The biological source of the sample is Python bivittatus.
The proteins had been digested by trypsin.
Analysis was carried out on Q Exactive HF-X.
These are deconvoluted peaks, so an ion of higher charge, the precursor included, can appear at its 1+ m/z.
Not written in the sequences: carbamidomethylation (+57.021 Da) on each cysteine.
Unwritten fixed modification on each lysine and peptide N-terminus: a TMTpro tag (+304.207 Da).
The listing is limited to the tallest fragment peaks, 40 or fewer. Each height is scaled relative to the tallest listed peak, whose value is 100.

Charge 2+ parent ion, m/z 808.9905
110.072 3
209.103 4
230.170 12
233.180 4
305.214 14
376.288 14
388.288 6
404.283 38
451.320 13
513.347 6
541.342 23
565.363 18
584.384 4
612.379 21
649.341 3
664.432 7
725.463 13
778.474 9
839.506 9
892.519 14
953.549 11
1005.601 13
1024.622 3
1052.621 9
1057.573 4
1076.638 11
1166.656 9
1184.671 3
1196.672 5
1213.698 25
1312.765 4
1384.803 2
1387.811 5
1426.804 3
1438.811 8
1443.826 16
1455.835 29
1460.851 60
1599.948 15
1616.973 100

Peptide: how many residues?
Residue count: 9.

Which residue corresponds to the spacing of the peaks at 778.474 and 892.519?
Observed difference: 114.045. Matching residue: asparagine (N). Residue mass: 114.043.

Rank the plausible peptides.
VHALNNVNK [0.99]

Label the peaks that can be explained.
110.072 is immonium H, 209.103 is internal HA, 305.214 is whole tag, 376.288 is a1, 404.283 is b1, 451.320 is y1, 513.347 is a2, 541.342 is b2, 565.363 is y2, 584.384 is a3, 612.379 is b3, 664.432 is y3, 725.463 is b4, 778.474 is y4, 839.506 is b5, 892.519 is y5, 953.549 is b6, 1005.601 is y6, 1024.622 is a7, 1052.621 is b7, 1076.638 is y7, 1166.656 is b8, 1196.672 is y8-NH3, 1213.698 is y8, 1616.973 is parent

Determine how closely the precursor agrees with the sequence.
Calculation gives m/z 808.9900, hence an error of +0.6 ppm.

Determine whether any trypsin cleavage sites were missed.
No missed sites.